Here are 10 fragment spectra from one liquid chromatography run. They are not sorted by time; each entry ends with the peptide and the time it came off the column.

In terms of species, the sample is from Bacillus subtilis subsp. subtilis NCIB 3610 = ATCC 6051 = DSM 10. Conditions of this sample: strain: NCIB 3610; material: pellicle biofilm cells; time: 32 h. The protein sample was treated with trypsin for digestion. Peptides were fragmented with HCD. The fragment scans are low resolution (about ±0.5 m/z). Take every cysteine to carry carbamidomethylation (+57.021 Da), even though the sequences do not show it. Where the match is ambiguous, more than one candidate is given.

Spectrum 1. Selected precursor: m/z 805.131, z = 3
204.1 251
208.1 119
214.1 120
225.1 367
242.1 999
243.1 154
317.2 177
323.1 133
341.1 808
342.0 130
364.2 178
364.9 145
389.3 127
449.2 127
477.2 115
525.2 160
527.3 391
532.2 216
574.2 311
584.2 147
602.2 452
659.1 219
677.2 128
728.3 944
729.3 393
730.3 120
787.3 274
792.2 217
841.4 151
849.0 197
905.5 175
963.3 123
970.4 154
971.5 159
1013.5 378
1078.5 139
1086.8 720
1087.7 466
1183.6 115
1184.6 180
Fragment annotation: y2 at 204.1 | a2 at 214.1 | b2-NH3 at 225.1 | b2 at 242.1 | y3 at 317.2 | y7++ at 364.9 | b3 at 389.3 | y5 at 532.2 | y7 at 728.3 | y7 iso1 at 729.3 | b14++ at 787.3 | y15++ at 792.2 | y8 at 841.4 | y16++ at 849.0 | y17++ at 905.5 | y9 at 970.4 | b9-H2O at 971.5 | y19++ at 1013.5 | y20++ at 1086.8 | y11 at 1183.6
Top hit: LQFTDILGTIKNVEIPVSQLGK, probability 0.99
Eluted at 64.8 min

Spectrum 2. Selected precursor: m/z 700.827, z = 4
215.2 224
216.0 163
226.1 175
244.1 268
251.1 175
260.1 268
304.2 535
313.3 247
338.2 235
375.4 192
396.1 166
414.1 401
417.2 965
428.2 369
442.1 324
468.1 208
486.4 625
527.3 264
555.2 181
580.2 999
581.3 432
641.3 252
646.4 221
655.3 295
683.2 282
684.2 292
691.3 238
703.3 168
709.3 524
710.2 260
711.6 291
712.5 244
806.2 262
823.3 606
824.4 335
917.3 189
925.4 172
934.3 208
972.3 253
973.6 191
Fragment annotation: y2 at 304.2 | b3-H2O at 396.1 | b3 at 414.1 | y3 at 417.2 | b4 at 527.3 | y4 at 580.2 | y4 iso1 at 581.3 | b5 at 641.3 | b11-H2O++ at 646.4 | b11++ at 655.3 | y5-H2O at 691.3 | b12-NH3++ or b12-H2O++ at 703.3 | y5 at 709.3 | y5 iso1 at 710.2 | y6 at 823.3 | y6 iso1 at 824.4 | b16++ at 925.4 | b8 at 972.3
Top hit: EFHLNSEDISHLPTNDQNEYIER, probability 0.99
Eluted at 39.3 min

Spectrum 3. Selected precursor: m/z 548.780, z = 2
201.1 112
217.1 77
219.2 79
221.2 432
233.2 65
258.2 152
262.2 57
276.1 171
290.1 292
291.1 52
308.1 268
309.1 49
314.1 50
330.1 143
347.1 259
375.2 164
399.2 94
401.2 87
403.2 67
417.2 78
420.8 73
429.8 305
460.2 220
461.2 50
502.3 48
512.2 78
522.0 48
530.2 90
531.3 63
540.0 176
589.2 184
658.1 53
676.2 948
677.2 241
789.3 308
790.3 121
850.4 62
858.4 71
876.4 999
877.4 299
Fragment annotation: b2 at 221.2 | y2-H2O at 258.2 | y2 at 276.1 | b3-H2O at 290.1 | b3 at 308.1 | y3-NH3 at 330.1 | y3 at 347.1 | b4-H2O at 403.2 | y8-H2O++ at 429.8 | y4 at 460.2 | y4 iso1 at 461.2 | precursor-H2O++ at 540.0 | y5 at 589.2 | y6 at 676.2 | y6 iso1 at 677.2 | y7 at 789.3 | y7 iso1 at 790.3 | y8-H2O at 858.4 | y8 at 876.4 | y8 iso1 at 877.4
Top hit: GYSLSELAEK, probability 0.99
Eluted at 35.1 min

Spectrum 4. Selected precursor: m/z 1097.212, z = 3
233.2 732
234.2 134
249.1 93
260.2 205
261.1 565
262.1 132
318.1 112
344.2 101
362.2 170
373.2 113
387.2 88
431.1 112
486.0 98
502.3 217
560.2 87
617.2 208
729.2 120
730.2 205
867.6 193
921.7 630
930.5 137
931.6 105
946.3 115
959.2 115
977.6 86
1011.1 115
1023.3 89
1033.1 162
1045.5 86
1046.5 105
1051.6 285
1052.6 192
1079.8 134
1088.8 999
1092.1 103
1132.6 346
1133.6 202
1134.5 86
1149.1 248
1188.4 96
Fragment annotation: a2 at 233.2 | y2 at 260.2 | b2 at 261.1 | b3-H2O at 344.2 | b3 at 362.2 | y3 at 373.2 | b4-H2O at 431.1 | y4 at 502.3 | b5-H2O at 560.2 | y5 at 617.2 | y8 at 930.5 | y8 iso1 at 931.6 | b17++ at 959.2 | y9 at 1045.5 | y18++ at 1051.6 | b19++ at 1079.8 | y10 at 1132.6 | y10 iso1 at 1133.6 | b11 at 1188.4
Top hit: LFTSESVTEGHPDKICDQISDSILDEILK, probability 0.99
Eluted at 58.0 min

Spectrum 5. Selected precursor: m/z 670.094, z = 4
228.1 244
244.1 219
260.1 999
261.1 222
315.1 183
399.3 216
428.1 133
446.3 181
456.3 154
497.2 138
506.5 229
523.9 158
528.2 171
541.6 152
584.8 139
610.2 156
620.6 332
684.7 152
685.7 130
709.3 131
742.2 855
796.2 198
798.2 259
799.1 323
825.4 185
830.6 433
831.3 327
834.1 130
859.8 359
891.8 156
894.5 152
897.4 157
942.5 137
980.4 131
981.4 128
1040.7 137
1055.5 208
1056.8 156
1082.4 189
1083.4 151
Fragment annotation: b3-H2O at 228.1 | y2 at 260.1 | y4-H2O at 428.1 | y4 at 446.3 | b11++ at 506.5 | y9++ at 528.2 | b12++ at 541.6 | y10++ at 584.8 | y11++ at 620.6 | y13++ at 742.2 | b9 at 798.2 | y24+++ at 830.6 | y15++ at 834.1 | b10 at 897.4 | y8 at 942.5 | y19++ at 1040.7 | y9 at 1055.5 | b12 at 1082.4 | b12 iso1 at 1083.4
Top hit: TSGAGSHAEVNALNEALLQRPDADLK, probability 0.99
Eluted at 40.2 min

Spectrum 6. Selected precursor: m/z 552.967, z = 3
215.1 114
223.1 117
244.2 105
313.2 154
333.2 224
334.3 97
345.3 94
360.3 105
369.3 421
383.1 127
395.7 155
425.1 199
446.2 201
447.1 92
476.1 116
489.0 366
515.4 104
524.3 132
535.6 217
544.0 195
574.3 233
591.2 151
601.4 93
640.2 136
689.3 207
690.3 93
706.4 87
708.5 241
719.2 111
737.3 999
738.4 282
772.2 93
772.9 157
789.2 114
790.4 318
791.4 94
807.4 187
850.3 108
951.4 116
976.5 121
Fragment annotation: y6++ at 369.3 | y3 at 425.1 | y8++ at 476.1 | y13+++ at 515.4 | y10++ at 601.4 | y5 at 640.2 | b6-NH3 or b12-H2O++ at 689.3 | b6 at 706.4 | y12++ at 708.5 | y6 at 737.3 | y6 iso1 at 738.4 | y13++ at 772.9 | b7 at 807.4 | y7 at 850.3 | y8 at 951.4
Top hit: IKDVSYTLPSKYDK, probability 0.99
Eluted at 27.7 min

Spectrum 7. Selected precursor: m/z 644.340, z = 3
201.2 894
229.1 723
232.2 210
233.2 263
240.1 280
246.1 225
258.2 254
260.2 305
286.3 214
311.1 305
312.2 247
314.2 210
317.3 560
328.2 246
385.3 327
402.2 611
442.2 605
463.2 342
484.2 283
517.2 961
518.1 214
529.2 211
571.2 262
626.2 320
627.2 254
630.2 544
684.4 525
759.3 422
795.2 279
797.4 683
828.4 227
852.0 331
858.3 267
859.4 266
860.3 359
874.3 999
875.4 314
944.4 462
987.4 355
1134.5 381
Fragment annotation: y2 at 232.2 | b5++ at 286.3 | y4 at 402.2 | y5 at 517.2 | y5 iso1 at 518.1 | b9++ at 529.2 | b5 at 571.2 | y6 at 630.2 | b6 at 684.4 | y7 at 759.3 | b7 at 797.4 | y8 at 874.3 | y8 iso1 at 875.4 | b8 at 944.4 | y9 at 987.4 | y10 at 1134.5
Top hit: KNAPCLIFIDEIDAVGR, probability 0.99
Eluted at 54.3 min

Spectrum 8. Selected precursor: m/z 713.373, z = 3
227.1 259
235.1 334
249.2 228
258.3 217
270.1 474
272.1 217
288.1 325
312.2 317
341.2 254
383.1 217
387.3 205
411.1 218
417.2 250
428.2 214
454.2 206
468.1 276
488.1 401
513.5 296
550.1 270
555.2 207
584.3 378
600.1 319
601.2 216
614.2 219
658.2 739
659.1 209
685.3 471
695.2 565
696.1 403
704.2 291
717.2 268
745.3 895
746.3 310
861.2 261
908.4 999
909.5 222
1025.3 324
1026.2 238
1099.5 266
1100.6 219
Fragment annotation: y2-H2O at 270.1 | b3 at 272.1 | y2 at 288.1 | b4-H2O at 341.2 | y3 at 417.2 | y4 at 488.1 | b12-H2O++ at 550.1 | y10++ at 555.2 | b7-H2O or y5-NH3 at 584.3 | y6 at 658.2 | y6 iso1 at 659.1 | b8 at 717.2 | y7 at 745.3 | y7 iso1 at 746.3 | y8 at 908.4 | y8 iso1 at 909.5
Top hit: IGTSGSVDIAESIYSGLAELR, probability 0.99
Eluted at 63.3 min

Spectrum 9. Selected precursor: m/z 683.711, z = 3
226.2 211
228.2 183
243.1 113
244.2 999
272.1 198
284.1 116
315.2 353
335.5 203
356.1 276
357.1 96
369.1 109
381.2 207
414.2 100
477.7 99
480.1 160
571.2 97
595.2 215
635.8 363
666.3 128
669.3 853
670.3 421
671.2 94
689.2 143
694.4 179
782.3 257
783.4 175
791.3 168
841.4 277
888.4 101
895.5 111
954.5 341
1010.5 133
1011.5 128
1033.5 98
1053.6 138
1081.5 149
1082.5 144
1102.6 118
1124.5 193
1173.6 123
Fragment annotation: b2 at 228.2 | y2 at 272.1 | b3 at 356.1 | b3 iso1 at 357.1 | y5 at 669.3 | y5 iso1 at 670.3 | y6 at 782.3 | y14++ at 791.3 | y7 at 895.5 | y8 at 1010.5 | y9 at 1081.5
Top hit: LNQIGDLTLADILPYHPR, probability 0.99
Eluted at 58.0 min

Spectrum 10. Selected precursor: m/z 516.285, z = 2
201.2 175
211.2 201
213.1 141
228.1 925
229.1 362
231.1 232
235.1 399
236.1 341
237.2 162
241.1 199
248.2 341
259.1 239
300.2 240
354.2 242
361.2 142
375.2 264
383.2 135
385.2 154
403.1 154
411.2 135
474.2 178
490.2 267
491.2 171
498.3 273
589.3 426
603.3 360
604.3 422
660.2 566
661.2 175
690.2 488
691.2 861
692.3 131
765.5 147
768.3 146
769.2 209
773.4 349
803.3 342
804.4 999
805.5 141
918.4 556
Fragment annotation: a2 or y2-NH3 at 231.1 | b2-H2O at 241.1 | y2 at 248.2 | b2 at 259.1 | b3-H2O at 354.2 | y3 at 361.2 | y4 at 474.2 | y5 at 589.3 | y6 at 660.2 | y6 iso1 at 661.2 | y7 at 773.4
Top hit: EELADLITK, probability 0.99
Eluted at 40.3 min